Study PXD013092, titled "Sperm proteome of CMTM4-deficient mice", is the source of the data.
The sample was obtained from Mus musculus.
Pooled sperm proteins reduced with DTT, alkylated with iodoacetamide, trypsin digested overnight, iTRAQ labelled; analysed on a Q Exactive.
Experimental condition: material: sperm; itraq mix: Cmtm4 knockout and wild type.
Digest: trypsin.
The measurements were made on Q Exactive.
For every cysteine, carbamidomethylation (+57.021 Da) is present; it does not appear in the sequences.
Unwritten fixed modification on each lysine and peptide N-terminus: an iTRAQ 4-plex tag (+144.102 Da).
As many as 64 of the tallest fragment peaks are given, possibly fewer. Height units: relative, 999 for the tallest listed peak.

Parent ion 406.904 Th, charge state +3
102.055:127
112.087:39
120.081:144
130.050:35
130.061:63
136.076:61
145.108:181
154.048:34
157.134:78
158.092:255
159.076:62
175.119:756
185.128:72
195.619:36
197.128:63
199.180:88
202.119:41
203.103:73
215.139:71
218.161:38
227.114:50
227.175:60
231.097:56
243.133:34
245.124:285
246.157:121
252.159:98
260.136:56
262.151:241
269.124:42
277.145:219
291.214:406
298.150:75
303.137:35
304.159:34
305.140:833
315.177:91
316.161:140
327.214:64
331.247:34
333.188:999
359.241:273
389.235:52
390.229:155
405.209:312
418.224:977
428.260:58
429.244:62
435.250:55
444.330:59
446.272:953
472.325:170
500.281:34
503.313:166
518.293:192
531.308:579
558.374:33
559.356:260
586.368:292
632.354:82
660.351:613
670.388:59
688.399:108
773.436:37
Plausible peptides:
#1 CLIEILASR, almost certain, 99%
Modifications: only the fixed ones
Chemical formula: C50[13C]3H95N14[15N]O15S
Calculated monoisotopic mass: 1217.6924 Da
Cleavages seen: 8 of 8
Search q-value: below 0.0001
Observed mass: 1217.690 Da
Fragment annotation:
- y3, 333.188
- b2, 418.224
- y4, 446.272
- b1, 305.140
- y1, 175.119
- b4, 660.351
- b3, 531.308
- y2-NH3, 245.124
- y5, 559.356
- y1-NH3, 158.092
- y2, 262.151
- a1, 277.145
- tag ion, 145.108
- a3, 503.313
- a2, 390.229
- y3-NH3, 316.161
- Imm-E, 102.055
- y6, 688.399
- y3-H2O, 315.177
- int(LI-CO), 199.180
- a4, 632.354
- int(LA-CO), 157.134
- int(LA), 185.128
- int(IE-CO), 215.139
- y4-NH3, 429.244
- int(AS), 159.076
- int(LI), 227.175
- y6-H2O, 670.388
- y4-H2O, 428.260
- Imm-R-NH3, 112.087
- b5, 773.436
- int(IE), 243.133